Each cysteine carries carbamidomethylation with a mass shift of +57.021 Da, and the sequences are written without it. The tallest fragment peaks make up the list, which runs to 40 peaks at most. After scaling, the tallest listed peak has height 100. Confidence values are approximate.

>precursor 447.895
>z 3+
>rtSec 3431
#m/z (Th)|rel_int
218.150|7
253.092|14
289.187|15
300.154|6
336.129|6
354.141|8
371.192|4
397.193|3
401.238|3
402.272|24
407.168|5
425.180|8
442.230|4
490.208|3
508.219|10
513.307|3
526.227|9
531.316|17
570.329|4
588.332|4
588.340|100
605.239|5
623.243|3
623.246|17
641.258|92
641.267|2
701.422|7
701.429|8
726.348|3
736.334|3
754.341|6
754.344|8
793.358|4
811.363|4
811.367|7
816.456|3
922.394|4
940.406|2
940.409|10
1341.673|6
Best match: DHTATDLGEIAAK
Confidence: very strong
Mods: none | Elemental formula: C56H92N16O22 | Explained intensity: 62% | Bonds covered: 10 of 12 | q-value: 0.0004 | Observed mass: 1340.663 Da
Marked peaks:
mz,ion
218.150,y2
289.187,y3
402.272,y4
531.316,y5
588.332,y6
701.422,y7
816.456,y8
253.092,b2
354.141,b3
425.180,b4
526.227,b5
641.258,b6
754.341,b7
811.363,b8
940.406,b9
513.307,y5-H2O
570.329,y6-H2O
336.129,b3-H2O
407.168,b4-H2O
508.219,b5-H2O
623.243,b6-H2O
736.334,b7-H2O
793.358,b8-H2O
922.394,b9-H2O
726.348,a7
1341.673,prec
300.154,int. LGE
371.192,int. GEIA

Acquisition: The material is from Xenopus laevis. Recorded for this sample: material: chromatin immunoprecipitate from sperm nuclei replicated in egg extract; extract: formaldehyde cross-linked chromatin immunoprecipitation, in-gel tryptic digest. Proteins were cut into peptides with trypsin. Instrument for these spectra: TripleTOF 4600.